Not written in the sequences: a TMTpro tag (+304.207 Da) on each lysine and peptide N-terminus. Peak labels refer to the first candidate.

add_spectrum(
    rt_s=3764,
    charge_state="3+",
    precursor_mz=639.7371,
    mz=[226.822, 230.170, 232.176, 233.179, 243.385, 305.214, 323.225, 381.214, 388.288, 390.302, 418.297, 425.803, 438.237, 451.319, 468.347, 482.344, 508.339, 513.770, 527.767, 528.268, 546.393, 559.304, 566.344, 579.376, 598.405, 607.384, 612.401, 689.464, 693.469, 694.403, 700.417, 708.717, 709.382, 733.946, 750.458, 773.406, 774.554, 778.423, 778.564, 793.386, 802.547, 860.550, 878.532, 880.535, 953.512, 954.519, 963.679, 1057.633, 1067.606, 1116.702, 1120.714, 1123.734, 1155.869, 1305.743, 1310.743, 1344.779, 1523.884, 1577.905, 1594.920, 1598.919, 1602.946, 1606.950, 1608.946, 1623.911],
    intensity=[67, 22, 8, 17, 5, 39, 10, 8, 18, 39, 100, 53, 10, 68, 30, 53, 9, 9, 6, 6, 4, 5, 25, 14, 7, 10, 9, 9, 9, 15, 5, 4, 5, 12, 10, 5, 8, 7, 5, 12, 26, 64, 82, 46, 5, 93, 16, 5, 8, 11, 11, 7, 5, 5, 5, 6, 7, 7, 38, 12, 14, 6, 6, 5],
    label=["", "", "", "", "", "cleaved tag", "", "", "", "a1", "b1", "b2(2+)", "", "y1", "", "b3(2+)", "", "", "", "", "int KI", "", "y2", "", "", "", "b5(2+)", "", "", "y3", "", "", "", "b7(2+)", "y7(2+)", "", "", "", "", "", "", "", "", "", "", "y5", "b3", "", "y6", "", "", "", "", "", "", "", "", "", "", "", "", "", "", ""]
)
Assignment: IKIPYQDK
Reliability: confident, 99%
Modifications: only the fixed ones
Calculated monoisotopic mass: 1916.1917 Da
Precursor error: -1.1 ppm
Explained intensity: 44%
Bonds covered: 6 of 7
Protein: Ubiquinone/menaquinone biosynthesis protein (Bd2350, Q6MKN8)
Residues: 9-16
Protein's organism: Bdellovibrio bacteriovorus
Residues the ladder does not order: P4-Y5

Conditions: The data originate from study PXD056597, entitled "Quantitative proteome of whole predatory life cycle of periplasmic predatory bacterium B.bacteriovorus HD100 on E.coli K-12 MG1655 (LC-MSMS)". Species sampled: Bdellovibrio bacteriovorus HD100. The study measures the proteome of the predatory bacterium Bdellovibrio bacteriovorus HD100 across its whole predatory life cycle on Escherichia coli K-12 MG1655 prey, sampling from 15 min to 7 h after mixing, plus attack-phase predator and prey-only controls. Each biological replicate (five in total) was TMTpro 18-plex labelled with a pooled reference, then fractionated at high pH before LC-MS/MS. Digestion of the proteins employed trypsin. What were the spectra measured on? Orbitrap Fusion Lumos.